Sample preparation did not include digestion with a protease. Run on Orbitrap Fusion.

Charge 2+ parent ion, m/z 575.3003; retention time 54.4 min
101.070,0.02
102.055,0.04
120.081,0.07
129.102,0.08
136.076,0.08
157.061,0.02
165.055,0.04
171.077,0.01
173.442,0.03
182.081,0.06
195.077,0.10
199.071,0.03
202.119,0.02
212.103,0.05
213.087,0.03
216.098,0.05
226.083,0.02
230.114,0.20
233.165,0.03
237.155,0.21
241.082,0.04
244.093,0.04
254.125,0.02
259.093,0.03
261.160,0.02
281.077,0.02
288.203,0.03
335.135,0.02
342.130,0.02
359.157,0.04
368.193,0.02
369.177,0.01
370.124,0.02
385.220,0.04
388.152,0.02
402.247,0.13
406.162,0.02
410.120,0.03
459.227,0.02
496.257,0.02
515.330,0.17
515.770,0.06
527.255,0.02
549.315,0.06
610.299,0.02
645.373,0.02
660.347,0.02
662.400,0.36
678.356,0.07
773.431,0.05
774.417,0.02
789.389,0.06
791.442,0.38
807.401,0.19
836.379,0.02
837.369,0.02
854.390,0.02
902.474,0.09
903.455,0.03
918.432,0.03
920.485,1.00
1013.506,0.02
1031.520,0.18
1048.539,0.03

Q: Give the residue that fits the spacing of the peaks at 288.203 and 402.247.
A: The step is 114.044; asparagine (N) has residue mass 114.043 and matches it.

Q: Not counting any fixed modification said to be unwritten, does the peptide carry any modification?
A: Modifications to report: none.

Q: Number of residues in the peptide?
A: Residue count: 9.

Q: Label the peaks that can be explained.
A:
288.203	y(2)
402.247	y(3)
515.330	y(4)
662.400	y(5)
791.442	y(6)
920.485	y(7)
1048.539	y(8)
230.114	b(2)
359.157	b(3)
385.220	y(3)-NH3
645.373	y(5)-NH3
773.431	y(6)-H2O
774.417	y(6)-NH3
902.474	y(7)-H2O
903.455	y(7)-NH3
1031.520	y(8)-NH3
515.770	y(8)-H2O++
212.103	b(2)-H2O
213.087	b(2)-NH3
342.130	b(3)-NH3
202.119	a(2)
233.165	internal FL-CO
241.082	internal EE-H2O
259.093	internal EE
261.160	internal FL
388.152	internal EEF-H2O
406.162	internal EEF
101.070	imm Q
102.055	imm E
120.081	imm F

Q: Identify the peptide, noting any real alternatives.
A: TQEEFLNRL
Est. probability: 0.99

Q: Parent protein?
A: Spatacsin (SPG11, Q96JI7), residues 497 to 505.

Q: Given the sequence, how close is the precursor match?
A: m/z calculated: 575.2986. Resulting error: +3.0 ppm.

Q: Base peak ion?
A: Peak m/z 920.485 -> y(7): the last 7 residues (EEFLNRL), charge 1+.